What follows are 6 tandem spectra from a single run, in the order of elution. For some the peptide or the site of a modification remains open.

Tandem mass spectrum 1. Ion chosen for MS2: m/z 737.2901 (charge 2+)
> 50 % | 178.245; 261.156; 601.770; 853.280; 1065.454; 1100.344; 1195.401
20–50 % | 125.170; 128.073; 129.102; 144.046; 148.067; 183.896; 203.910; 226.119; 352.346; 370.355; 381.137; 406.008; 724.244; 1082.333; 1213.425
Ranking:
1) C[Carbamidomethyl]Q[Ammonia-loss]HGEEEC[Carbamidomethyl]SINK | more likely than not
Measured neutral mass: 1472.566 Da
Peak assignments: 129.102 (y1-H2O), 261.156 (y2), 381.137 (a3), 724.244 (b6), 853.280 (b7), 1065.454 (y9), 1082.333 (b9-H2O), 1100.344 (b9), 1213.425 (b10)

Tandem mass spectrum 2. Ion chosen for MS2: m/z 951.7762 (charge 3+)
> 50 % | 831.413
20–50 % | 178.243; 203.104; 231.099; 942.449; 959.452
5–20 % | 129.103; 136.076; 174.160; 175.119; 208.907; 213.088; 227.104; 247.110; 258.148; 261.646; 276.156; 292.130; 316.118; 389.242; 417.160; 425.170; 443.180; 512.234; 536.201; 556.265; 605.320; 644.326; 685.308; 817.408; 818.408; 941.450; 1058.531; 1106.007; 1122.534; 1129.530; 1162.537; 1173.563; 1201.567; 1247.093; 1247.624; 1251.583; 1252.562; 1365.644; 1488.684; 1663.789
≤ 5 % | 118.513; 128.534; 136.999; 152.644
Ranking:
1) TEEGLIC[Carbamidomethyl]RVN[Deamidated]GEEIEYQPESEIEK selected as M+1 | highly likely
Measured neutral mass: 2852.307 Da (M+1 peak)
Peak assignments: 129.103 (y1-H2O), 136.076 (Imm-Y), 203.104 (a2), 213.088 (b2-H2O), 227.104 (int(PE)), 231.099 (b2), 258.148 (y2-H2O), 276.156 (y2), 292.130 (int(YQ)), 316.118 (int(EEG)), 389.242 (y3), 417.160 (b4), 443.180 (int(PESE)), 512.234 (b5-H2O), 556.265 (int(PESEI)), 605.320 (y5), 685.308 (int(PESEIE)), 831.413 (y7), 941.450 (b8-H2O), 942.449 (b8-NH3), 959.452 (b8), 1058.531 (b9), 1122.534 (y9), 1173.563 (b10), 1247.093 (y21²⁺), 1251.583 (y10), 1488.684 (b13)

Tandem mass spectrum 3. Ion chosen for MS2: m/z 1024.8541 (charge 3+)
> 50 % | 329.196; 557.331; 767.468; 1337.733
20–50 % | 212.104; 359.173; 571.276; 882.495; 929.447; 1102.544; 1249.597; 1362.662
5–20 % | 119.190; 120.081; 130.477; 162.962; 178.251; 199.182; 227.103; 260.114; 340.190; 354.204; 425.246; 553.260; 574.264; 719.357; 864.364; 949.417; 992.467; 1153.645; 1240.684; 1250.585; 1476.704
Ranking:
1) LIDSNVC[Carbamidomethyl]M[Oxidation]LVGSAPNFPSGTIDPIPEIAK selected as M+1 | highly likely
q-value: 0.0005 | Measured neutral mass: 3071.540 Da (M+1 peak)
Peak assignments: 120.081 (Imm-F), 199.182 (a2), 212.104 (int(PN)), 227.103 (int(PE)), 340.190 (int(IPE)), 359.173 (int(PNF)), 557.331 (y5), 571.276 (int(PSGTID)), 767.468 (y7), 882.495 (y8), 949.417 (b8), 1153.645 (y11), 1240.684 (y12), 1337.733 (y13)

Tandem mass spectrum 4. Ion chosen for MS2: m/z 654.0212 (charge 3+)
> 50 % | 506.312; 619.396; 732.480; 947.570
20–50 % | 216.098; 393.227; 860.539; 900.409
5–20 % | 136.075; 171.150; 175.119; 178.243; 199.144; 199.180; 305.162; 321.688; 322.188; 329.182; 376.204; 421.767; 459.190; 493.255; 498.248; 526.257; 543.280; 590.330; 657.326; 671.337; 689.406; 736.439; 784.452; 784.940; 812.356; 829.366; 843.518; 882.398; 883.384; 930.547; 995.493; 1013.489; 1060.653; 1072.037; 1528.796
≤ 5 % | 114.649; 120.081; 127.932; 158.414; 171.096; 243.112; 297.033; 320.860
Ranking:
1) VVSQENN[Deamidated]GAISQLILAFR | highly likely
2) VVSQEN[Deamidated]NGAISQLILAFR | less likely
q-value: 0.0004 | Measured neutral mass: 1959.042 Da
Peak assignments, assuming the first: 120.081 (Imm-F), 171.150 (a2), 175.119 (y1), 199.144 (b2), 216.098 (int(SQ)), 305.162 (y2-NH3), 322.188 (y2), 329.182 (int(ISQ)), 376.204 (y3-NH3), 393.227 (y3), 506.312 (y4), 526.257 (b5-NH3), 543.280 (b5), 619.396 (y5), 657.326 (b6), 732.480 (y6), 829.366 (b8), 843.518 (y7-NH3), 860.539 (y7), 882.398 (b9-H2O), 883.384 (b9-NH3), 900.409 (b9), 930.547 (y8-NH3), 947.570 (y8), 995.493 (b10-H2O), 1013.489 (b10), 1060.653 (y9)

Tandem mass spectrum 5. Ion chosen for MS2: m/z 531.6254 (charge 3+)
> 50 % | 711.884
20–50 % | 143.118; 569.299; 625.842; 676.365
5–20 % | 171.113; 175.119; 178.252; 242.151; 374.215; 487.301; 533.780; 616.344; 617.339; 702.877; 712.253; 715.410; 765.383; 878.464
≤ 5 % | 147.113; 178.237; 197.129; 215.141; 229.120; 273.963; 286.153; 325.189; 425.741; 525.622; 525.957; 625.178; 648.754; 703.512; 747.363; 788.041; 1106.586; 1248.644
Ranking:
1) GLATIASEIVELAQR, carrying a sodium ion in place of a proton (+21.982 Da) at an undetermined site | highly likely
Measured neutral mass: 1591.854 Da
Peak assignments: 143.118 (a2), 171.113 (b2), 175.119 (y1), 197.129 (int(TI-H2O)), 215.141 (int(TI)), 229.120 (int(VE)), 242.151 (b3), 286.153 (y2-NH3), 325.189 (b4-H2O), 374.215 (y3), 487.301 (y4), 525.622 (prec-H2O³⁺), 525.957 (prec-NH3³⁺), 533.780 (y9²⁺), 569.299 (y10²⁺), 616.344 (y5), 625.842 (y11²⁺), 676.365 (y12²⁺), 702.877 (y13-H2O²⁺), 711.884 (y13²⁺), 715.410 (y6), 747.363 (b8-H2O), 765.383 (b8), 878.464 (b9), 1106.586 (b11)

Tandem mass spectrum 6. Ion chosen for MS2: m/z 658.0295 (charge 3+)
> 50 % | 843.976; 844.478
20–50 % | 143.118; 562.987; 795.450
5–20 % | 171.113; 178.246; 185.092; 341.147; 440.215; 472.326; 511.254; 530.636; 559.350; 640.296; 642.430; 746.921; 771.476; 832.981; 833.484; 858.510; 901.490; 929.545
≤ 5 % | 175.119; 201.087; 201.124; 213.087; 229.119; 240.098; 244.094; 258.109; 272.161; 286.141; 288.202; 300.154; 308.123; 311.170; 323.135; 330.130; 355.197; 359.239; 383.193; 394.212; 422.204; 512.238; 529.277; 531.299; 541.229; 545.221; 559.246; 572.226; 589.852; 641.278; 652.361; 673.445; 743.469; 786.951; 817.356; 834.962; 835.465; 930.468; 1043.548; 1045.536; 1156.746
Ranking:
1) GIDPPSLDLLASEGILALR + a sodium ion in place of a proton (+21.982 Da) (site open) | highly likely
Measured neutral mass: 1971.067 Da
Peak assignments: 143.118 (a2), 171.113 (b2), 175.119 (y1), 185.092 (int(PS)), 201.124 (int(SL)), 213.087 (int(DP)), 229.119 (int(ID)), 272.161 (int(LAS)), 286.141 (b3), 288.202 (y2), 300.154 (int(EGI)), 355.197 (a4), 359.239 (y3), 383.193 (b4), 472.326 (y4), 562.987 (y16³⁺), 642.430 (y6), 652.361 (prec-NH3³⁺), 746.921 (y14²⁺), 771.476 (y7), 795.450 (y15²⁺), 834.962 (y16-H2O²⁺), 835.465 (y16-NH3²⁺), 843.976 (y16²⁺), 844.478 (y16²⁺ isotope), 858.510 (y8), 901.490 (y17²⁺), 929.545 (y9), 930.468 (b9), 1043.548 (b10)

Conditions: Origin (species): Caenorhabditis elegans. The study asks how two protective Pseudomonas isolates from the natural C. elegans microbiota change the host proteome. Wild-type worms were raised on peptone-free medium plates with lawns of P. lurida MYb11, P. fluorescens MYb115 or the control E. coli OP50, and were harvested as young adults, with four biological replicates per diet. Sample conditions: material: whole body; genotype: wild type; treatment: Pseudomonas lurida MYb11; time: 12 h post L4 (young adult); medium: peptone-free medium plates. Protein digestion was performed with trypsin. Fragmentation by HCD; spectra measured on Orbitrap Fusion Lumos.